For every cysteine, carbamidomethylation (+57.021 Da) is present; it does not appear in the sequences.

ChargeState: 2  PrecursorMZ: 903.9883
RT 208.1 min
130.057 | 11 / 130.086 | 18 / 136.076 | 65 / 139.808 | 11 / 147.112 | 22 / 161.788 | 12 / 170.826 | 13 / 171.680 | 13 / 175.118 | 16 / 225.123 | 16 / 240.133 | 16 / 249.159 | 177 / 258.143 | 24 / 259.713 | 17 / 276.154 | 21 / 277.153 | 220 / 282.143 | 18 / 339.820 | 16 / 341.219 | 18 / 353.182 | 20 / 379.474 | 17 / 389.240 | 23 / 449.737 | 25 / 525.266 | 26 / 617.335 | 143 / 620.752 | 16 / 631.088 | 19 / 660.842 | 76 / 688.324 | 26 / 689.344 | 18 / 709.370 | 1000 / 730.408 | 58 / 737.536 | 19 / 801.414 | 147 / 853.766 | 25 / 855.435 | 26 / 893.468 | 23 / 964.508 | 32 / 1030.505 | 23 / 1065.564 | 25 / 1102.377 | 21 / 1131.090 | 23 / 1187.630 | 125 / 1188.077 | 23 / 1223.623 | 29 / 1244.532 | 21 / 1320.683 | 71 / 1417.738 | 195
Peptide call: YLIPPSATAYLPMLEK
Probability: 0.99
Other candidates: none close
Modifications: none
Formula: C86H135N17O23S
Monoisotopic mass: 1805.9637 Da
Precursor error: -0.9 ppm
Bond coverage: 12 of 15
Source protein: Class E basic helix-loop-helix protein 40 (BHLHE40, O14503)
Residues: 326-341
Observed mass: 1805.962 Da
Order taken from the database: Y1-L2, S6-A7, P12-M13
Interpreted peaks: 130.086 y1-NH3; 136.076 Imm-Y; 147.112 y1; 249.159 a2; 258.143 y2-H2O; 276.154 y2; 277.153 b2; 282.143 int PPS; 353.182 int PPSA; 389.240 y3; 525.266 int PPSATA; 617.335 y5; 660.842 y12²⁺; 709.370 y13²⁺; 730.408 y6; 893.468 y7; 964.508 y8; 1065.564 y9; 1223.623 y11; 1320.683 y12; 1417.738 y13

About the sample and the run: The biological material was derived from Homo sapiens. The sample: strain: K562; treatment: none (nuclear proteome); extract: nuclear extract, FASP digest; method: label-free, SAX fractionation; fraction: SAX pH 5. Peptides were fragmented with HCD.